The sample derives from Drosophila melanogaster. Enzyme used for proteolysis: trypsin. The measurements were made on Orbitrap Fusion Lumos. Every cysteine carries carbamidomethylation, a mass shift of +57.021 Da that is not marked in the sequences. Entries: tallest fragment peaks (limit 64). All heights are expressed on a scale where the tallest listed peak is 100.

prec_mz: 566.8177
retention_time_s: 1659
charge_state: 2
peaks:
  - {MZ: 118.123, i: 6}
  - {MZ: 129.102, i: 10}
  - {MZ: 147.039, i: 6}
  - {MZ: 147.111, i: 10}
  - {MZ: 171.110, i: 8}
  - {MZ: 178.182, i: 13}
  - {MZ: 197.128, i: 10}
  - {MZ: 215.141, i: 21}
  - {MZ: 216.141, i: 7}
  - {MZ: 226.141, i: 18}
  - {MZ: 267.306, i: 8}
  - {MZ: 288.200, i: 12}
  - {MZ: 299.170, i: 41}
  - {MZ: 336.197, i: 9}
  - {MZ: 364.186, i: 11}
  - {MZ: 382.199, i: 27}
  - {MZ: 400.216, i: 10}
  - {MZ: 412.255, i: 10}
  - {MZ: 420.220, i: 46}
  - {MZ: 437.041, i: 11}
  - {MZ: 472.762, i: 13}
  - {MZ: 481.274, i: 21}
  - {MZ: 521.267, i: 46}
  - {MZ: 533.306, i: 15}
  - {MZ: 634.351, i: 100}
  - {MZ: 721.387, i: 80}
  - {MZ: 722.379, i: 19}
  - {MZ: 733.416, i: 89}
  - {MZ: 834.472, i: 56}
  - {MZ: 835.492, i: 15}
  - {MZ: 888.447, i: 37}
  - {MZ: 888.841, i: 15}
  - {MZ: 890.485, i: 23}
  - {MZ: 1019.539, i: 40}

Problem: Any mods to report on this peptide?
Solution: Modifications to report: none.

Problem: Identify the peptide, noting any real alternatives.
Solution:
#1 IGQLSTISSAR, probability 99%

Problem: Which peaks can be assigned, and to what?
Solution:
- y4+, 420.220
- y5+, 533.306
- y6+, 634.351
- y7+, 721.387
- y8+, 834.472
- y10+, 1019.539
- b2+, 171.110
- b3+, 299.170
- b4+, 412.255
- y9-H2O++, 472.762
- b5-H2O+, 481.274
- TI-H2O internal, 197.128
- TI internal, 215.141